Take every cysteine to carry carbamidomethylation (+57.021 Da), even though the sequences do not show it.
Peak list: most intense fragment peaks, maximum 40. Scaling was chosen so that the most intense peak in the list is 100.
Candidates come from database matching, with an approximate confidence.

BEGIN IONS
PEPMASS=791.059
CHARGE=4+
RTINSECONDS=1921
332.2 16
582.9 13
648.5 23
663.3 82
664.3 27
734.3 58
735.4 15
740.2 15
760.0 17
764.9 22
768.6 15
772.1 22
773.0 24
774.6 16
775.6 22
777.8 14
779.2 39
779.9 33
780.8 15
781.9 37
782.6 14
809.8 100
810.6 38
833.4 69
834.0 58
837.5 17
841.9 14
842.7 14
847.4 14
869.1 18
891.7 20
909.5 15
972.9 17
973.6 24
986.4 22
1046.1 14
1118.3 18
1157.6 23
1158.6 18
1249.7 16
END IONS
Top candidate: HSCGDGFCSRPN(+0.98)M(+15.99)CTCPSGQIAPSCGSR isolated at M+1 (likely, 75%); or HSCGDGFCSRPNM(+15.99)CTCPSGQ(+0.98)IAPSCGSR isolated at M+1 (unlikely, 5%); or another sequence or form (unlikely, 20%)
Species: Homo sapiens
Precursor neutral mass: 3160.207 Da (M+1 peak)
Peak assignments for the first candidate:
m/z 332.2: y6^2
m/z 582.9: b10^2
m/z 663.3: y6
m/z 664.3: y6 13C
m/z 734.3: y7
m/z 735.4: y7 13C
m/z 772.1: b20^3
m/z 809.8: b21^3
m/z 833.4: b22^3 or b14-H2O^2
m/z 842.7: b14^2
m/z 847.4: y8
m/z 972.9: b16^2
m/z 1157.6: b20^2
m/z 1249.7: b22^2

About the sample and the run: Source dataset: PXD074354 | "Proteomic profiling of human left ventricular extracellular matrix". The biological material was derived from Homo sapiens. Experimental condition: material: decellularized left ventricular extracellular matrix (pooled). Peptides were produced with trypsin as the protease. Fragmentation by CID; spectra measured on LTQ Orbitrap. Low-resolution MS/MS; allow 0.5 m/z on fragment masses.